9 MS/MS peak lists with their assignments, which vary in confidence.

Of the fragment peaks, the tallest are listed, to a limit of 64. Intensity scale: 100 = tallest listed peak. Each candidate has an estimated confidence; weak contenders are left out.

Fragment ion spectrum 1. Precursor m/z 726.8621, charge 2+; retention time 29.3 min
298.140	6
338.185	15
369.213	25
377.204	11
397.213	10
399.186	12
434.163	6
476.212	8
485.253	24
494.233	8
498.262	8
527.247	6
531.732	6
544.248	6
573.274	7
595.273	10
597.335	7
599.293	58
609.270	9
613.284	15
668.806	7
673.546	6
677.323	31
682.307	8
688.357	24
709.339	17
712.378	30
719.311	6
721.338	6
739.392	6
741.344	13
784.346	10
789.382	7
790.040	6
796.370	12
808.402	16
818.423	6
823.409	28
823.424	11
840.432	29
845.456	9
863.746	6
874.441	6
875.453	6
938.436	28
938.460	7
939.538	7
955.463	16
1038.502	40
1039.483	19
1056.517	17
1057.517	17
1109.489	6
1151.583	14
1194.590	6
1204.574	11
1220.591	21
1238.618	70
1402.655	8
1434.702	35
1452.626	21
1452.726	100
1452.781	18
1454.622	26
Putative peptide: VDSLT[Dehydrated]DQINFYR
Est. probability: 85%
Competing matches: another sequence or form, 15%
Formula: C65H97N17O21
Precursor error: +3.5 ppm
Protein: Keratin, type II cytoskeletal 75 (Krt75, Q8BGZ7)
Location: 275-286
Measured neutral mass: 1451.710 Da
Order not shown by the fragments: Y11-R12
Matched peaks:
| m/z | ion |
|---|---|
| 1238.618 | y10 |
| 599.293 | y4 |
| 1038.502 | y8 |
| 677.323 | y11(2+) |
| 712.378 | y5 |
| 840.432 | y6 |
| 823.409 | y6-17 |
| 938.436 | y7-17 |
| 485.253 | y3 |
| 1220.591 | y10-18 |
| 955.463 | y7 |
| 613.284 | b6 |
| 338.185 | y2 |
| 1151.583 | y9 |
| 741.344 | b7 |
| 399.186 | internal DSLT[Dehydrated] |
| 397.213 | b4-18 |
| 595.273 | b6-18 |
| 498.262 | b5 |
| 668.806 | y11-17(2+) |

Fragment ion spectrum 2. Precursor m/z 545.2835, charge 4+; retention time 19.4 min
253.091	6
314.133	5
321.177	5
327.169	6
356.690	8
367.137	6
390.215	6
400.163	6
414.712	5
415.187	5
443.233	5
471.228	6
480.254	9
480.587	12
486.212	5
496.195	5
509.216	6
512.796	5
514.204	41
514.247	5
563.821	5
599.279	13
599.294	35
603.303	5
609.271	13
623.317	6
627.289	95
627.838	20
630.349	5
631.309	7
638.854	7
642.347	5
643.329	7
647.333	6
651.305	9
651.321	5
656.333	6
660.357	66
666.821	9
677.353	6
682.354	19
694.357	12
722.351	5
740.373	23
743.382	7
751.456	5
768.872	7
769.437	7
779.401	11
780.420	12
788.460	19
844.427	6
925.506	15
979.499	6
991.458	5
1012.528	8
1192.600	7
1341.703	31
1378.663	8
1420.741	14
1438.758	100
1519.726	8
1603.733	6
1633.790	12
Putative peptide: FN[Deamidated]HNLLPSETVHKPELSSK
Est. probability: 65%
Competing matches: FNHN[Deamidated]LLPSETVHKPELSSK, 35%
The doubt is over which residue is modified.
Protein: Tight junction protein 1 (Tjp1, P39447)
Location: 1545-1563
Measured neutral mass: 2177.105 Da
Matched peaks under the best match:
| m/z | ion |
|---|---|
| 1438.758 | y13 |
| 627.289 | b5 |
| 660.357 | y6 |
| 514.204 | b4 |
| 599.294 | a5 |
| 1341.703 | y12 |
| 740.373 | b6 |
| 627.838 | y11(2+) |
| 788.460 | y7 |
| 925.506 | y8 |
| 1420.741 | y13-18 |
| 480.587 | y13(3+) M+1 |
| 480.254 | y13(3+) |
| 643.329 | y6-17 |
| 400.163 | b3 |
| 367.137 | internal N[Deamidated]HN |
| 486.212 | a4 |
| 314.133 | internal PSE |
| 321.177 | y3 |
| 512.796 | y9(2+) |
| 496.195 | b4-18 |
| 642.347 | y6-18 |

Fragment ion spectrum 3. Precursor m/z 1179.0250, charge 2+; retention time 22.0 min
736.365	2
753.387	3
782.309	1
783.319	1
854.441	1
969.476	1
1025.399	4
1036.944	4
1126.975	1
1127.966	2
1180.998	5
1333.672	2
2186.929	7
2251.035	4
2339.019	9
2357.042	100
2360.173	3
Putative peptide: VANPSGNLTDTYVQDC[Carbamidomethyl]GDGT[Dehydrated]YK
Est. probability: 20%
Competing matches: VANPSGNLTDTYVQDC[Carbamidomethyl]GD[Dehydrated]GTYK, 15%; another sequence or form, 65%
The doubt is over which residue is modified.
Measured neutral mass: 2356.035 Da
Matched peaks under the best match:
| m/z | ion |
|---|---|
| 2357.042 | precursor |
| 2186.929 | y20 |
| 1036.944 | y19(2+) |
| 1025.399 | y9 |
| 753.387 | b8 |
| 736.365 | b8-17 |
| 854.441 | b9 |
| 969.476 | b10 |
| 782.309 | y7 |

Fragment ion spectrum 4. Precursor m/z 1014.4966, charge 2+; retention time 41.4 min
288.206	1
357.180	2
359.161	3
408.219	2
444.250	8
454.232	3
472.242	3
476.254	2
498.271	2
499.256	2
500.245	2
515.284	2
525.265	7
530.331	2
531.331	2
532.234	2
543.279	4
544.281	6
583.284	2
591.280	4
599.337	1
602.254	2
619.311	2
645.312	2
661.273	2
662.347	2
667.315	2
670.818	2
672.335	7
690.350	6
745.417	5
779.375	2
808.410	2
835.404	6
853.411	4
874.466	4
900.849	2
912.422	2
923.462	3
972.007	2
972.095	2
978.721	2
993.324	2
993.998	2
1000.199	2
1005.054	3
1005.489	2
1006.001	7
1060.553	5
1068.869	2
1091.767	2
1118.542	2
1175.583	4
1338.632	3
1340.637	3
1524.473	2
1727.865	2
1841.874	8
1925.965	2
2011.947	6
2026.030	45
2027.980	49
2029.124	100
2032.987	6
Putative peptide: SVN[Deamidated]GLAFYDWENTELIR
Est. probability: 95%
Competing matches: none in contention
Formula: C92H134N22O30
Precursor error: +7.4 ppm
Protein: Coatomer subunit beta' (Copb2, O55029)
Location: 443-459
Measured neutral mass: 2026.979 Da
Order not shown by the fragments: S1-V2, N3-G4, N12-T13, E14-L15, I16-R17
Matched peaks:
| m/z | ion |
|---|---|
| 2027.980 | precursor |
| 1841.874 | y15 |
| 444.250 | a5 |
| 525.265 | b6-18 |
| 672.335 | b7-18 |
| 690.350 | b7 |
| 835.404 | y13(2+) |
| 745.417 | y6 |
| 1060.553 | y8 |
| 874.466 | y7 |
| 543.279 | b6 |
| 1175.583 | y9 |
| 853.411 | b8 |
| 454.232 | b5-18 |
| 1338.632 | y10 |
| 472.242 | b5 |
| 359.161 | b4 |
| 357.180 | internal N[Deamidated]GLA |
| 515.284 | a6 |
| 1005.489 | precursor-18(2+) |
| 912.422 | y15-18(2+) |
| 530.331 | y4 |
| 288.206 | y2 |

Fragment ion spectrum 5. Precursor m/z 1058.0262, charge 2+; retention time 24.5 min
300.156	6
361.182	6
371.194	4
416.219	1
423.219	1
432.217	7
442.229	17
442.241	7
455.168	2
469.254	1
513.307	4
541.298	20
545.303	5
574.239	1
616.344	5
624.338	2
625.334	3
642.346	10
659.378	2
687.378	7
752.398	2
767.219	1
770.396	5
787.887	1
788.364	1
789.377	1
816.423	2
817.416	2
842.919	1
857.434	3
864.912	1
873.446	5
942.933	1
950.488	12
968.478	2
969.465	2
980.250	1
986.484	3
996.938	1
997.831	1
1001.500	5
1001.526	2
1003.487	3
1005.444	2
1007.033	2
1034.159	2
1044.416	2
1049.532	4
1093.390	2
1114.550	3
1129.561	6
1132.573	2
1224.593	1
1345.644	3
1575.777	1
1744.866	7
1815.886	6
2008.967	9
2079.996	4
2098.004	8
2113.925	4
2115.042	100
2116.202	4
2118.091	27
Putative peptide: [Carbamidomethyl]-LEAAVTQSEQQGEAALADAR
Est. probability: 70%
Competing matches: another sequence or form, 30%
Measured neutral mass: 2114.038 Da
Matched peaks:
| m/z | ion |
|---|---|
| 2115.042 | precursor |
| 541.298 | b5 |
| 442.229 | b4 |
| 642.346 | b6 |
| 1744.866 | y17 |
| 687.378 | y7 |
| 432.217 | y4 |
| 361.182 | y3 |
| 1129.561 | y11 |
| 1815.886 | y18 |
| 300.156 | b2 |
| 873.446 | y9 |
| 545.303 | y5 |
| 770.396 | b7 |
| 616.344 | y6 |
| 1001.500 | y10 |
| 513.307 | a5 |
| 371.194 | b3 |
| 1345.644 | y13 |
| 1114.550 | b10 |
| 857.434 | b8 |
| 986.484 | b9 |
| 752.398 | b7-18 |
| 969.465 | b9-17 |
| 624.338 | b6-18 |
| 816.423 | y8 |
| 968.478 | b9-18 |
| 787.887 | y15(2+) |
| 1224.593 | b11-18 |

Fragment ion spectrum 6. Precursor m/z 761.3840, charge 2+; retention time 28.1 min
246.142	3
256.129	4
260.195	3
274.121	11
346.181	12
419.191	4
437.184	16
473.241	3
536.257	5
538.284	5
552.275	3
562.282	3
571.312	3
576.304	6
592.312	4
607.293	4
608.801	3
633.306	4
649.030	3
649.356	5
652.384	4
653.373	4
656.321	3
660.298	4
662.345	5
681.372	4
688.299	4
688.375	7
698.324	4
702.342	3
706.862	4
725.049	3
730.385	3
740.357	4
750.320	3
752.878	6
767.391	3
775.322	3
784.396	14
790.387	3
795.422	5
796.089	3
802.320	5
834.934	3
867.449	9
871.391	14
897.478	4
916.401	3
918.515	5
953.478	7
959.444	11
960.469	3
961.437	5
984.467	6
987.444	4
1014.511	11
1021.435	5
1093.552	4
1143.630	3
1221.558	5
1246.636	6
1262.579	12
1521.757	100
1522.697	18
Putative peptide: ALEH[Carbamidomethyl]FTDLYDIK
Est. probability: 15%
Competing matches: [Carbamidomethyl]-ALEHFTDLYDIK, 15%; ALE[Carbamidomethyl]HFTDLYDIK, 5%; another sequence or form, 65%
The doubt is over which residue is modified.
Measured neutral mass: 1520.753 Da
Matched peaks under the best match:
| m/z | ion |
|---|---|
| 1521.757 | precursor |
| 871.391 | b7 |
| 1262.579 | b10 |
| 1014.511 | y8 |
| 867.449 | y7 |
| 752.878 | precursor-17(2+) |
| 984.467 | b8 |
| 538.284 | y4 |
| 260.195 | y2 |

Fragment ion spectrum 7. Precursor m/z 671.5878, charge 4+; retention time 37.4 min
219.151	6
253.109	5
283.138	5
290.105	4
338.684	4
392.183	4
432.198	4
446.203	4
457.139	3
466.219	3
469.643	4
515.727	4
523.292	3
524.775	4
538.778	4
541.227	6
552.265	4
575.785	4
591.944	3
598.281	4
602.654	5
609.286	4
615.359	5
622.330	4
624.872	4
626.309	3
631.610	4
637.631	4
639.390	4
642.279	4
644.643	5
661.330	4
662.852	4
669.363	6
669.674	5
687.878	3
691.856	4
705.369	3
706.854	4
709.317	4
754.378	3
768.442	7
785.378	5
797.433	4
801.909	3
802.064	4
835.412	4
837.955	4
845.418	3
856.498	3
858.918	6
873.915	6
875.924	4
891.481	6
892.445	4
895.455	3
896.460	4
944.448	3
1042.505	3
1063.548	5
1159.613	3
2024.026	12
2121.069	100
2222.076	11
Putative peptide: VFNTTPDDLDLH[Carbamidomethyl]VIYDVSHNIAK
Est. probability: 15%
Competing matches: [Carbamidomethyl]-VFNTTPDDLDLHVIYDVSHNIAK, 5%; VFNTTPD[Carbamidomethyl]DLDLHVIYDVSHNIAK, 5%; VFNTTPDD[Carbamidomethyl]LDLHVIYDVSHNIAK, 5%; another sequence or form, 70%
The doubt is over which residue is modified.
Measured neutral mass: 2682.322 Da
Matched peaks under the best match:
| m/z | ion |
|---|---|
| 2121.069 | y18 |
| 2024.026 | y17 |
| 2222.076 | y19 |
| 768.442 | y7 |
| 219.151 | a2 |
| 669.363 | y6 |
| 392.183 | internal IYD |
| 892.445 | b15-17(2+) |
| 1159.613 | y10 |
| 1042.505 | b18-18(2+) |

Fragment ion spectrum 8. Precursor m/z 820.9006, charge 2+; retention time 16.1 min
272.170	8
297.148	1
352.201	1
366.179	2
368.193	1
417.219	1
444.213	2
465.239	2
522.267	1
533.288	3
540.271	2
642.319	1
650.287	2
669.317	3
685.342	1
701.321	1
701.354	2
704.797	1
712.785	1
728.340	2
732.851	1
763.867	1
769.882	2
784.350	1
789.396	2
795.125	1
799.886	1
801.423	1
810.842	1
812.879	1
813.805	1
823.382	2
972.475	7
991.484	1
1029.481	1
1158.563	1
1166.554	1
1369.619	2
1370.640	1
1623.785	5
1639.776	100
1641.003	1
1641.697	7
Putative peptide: PQASVGEPSSSGLGDPR
Est. probability: 85%
Competing matches: another sequence or form, 15%
Formula: C67H109N21O27
Precursor error: +3.9 ppm
Protein: Zinc finger CCCH domain-containing protein 4 (Zc3h4, Q6ZPZ3)
Location: 841-857
Measured neutral mass: 1639.787 Da
Order not shown by the fragments: P1-G6, P8-S10, S11-L13, G14-D15, P16-R17
Matched peaks:
| m/z | ion |
|---|---|
| 272.170 | y2 |
| 972.475 | y10 |
| 669.317 | b7 |
| 540.271 | b6 |
| 444.213 | y4 |
| 1369.619 | b15 |
| 366.179 | b4-18 |
| 465.239 | b5-18 |
| 701.354 | y7 |
| 522.267 | b6-18 |

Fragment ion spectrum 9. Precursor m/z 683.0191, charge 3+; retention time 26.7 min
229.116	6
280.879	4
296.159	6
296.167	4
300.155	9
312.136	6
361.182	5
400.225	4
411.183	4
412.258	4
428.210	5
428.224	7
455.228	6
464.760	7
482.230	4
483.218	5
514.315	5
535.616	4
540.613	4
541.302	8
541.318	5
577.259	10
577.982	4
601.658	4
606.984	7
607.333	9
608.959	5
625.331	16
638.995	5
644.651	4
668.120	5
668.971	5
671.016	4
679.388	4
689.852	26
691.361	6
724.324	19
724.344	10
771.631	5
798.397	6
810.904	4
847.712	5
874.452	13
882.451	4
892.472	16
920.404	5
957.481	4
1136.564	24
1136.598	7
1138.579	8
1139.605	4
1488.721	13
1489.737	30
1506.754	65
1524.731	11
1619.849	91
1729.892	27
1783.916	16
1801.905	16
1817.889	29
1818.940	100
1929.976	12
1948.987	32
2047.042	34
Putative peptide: VEAQLQELQVK[Carbamidomethyl]FSEGER
Est. probability: 90%
Competing matches: none in contention
Formula: C88H143N25O31
Precursor error: -1.3 ppm
Protein: Myosin-9 (Myh9, Q8VDD5)
Location: 1250-1266
Measured neutral mass: 2046.035 Da
Order not shown by the fragments: V1-E2, Q9-V10, S13-E14, G15-R17
Matched peaks:
| m/z | ion |
|---|---|
| 1818.940 | y15 |
| 1619.849 | y13 |
| 1506.754 | y12 |
| 2047.042 | precursor |
| 1489.737 | y12-17 |
| 1729.892 | y14-18 |
| 689.852 | y11(2+) |
| 1136.564 | y9 |
| 724.324 | y6 |
| 625.331 | y10(2+) |
| 1801.905 | y15-17 |
| 1488.721 | y12-18 |
| 874.452 | y14(2+) |
| 1929.976 | y16-18 |
| 577.259 | y5 |
| 300.155 | b3 |
| 541.302 | b5 |
| 606.984 | y15(3+) |
| 229.116 | b2 |
| 455.228 | y7(2+) |
| 798.397 | b7 |
| 428.210 | b4 |
| 361.182 | y3 |
| 411.183 | b4-17 |

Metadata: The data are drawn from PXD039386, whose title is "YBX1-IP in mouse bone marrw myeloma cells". Sample organism: Mus musculus. Sample conditions: material: bone marrow myeloma cells; treatment: immunoprecipitation with anti-YBX1 antibody; extract: YBX1 immunoprecipitate, in-gel trypsin digest. Proteins were cut into peptides with trypsin. Run on Q Exactive HF, fragmented with CID.